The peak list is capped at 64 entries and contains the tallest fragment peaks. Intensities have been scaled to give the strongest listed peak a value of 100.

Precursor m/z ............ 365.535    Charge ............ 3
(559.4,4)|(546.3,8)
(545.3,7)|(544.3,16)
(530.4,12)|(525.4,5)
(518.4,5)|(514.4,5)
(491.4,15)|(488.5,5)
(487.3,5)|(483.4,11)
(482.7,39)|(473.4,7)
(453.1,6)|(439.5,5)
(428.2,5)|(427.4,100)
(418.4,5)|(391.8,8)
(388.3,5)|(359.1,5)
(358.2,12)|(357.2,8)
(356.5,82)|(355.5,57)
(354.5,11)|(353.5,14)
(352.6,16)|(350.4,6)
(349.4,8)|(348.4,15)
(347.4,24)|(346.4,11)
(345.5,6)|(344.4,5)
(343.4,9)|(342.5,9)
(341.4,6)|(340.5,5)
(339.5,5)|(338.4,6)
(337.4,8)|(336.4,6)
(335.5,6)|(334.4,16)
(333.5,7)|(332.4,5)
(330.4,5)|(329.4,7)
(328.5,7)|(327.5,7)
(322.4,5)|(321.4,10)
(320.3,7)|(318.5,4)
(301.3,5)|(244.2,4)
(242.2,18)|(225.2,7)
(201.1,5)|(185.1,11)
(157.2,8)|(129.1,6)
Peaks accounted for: 427.4 y9²⁺, 242.2 b2, 334.4 y7²⁺, 491.4 y10²⁺, 391.8 y8²⁺, 525.4 y5, 388.3 y4
Peptide call: LQADAAHGALK
Confidence: 99%
Modifications: none
Monoisotopic mass: 1093.5880 Da
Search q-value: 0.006
Measured neutral mass: 1093.583 Da
Order taken from the database: G8-K11

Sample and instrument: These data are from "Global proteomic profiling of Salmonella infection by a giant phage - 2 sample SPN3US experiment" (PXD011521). Digest: trypsin. The mass spectrometer used for acquisition was LTQ Orbitrap Velos. Fragments were measured at unit resolution, so match them within 0.5 m/z.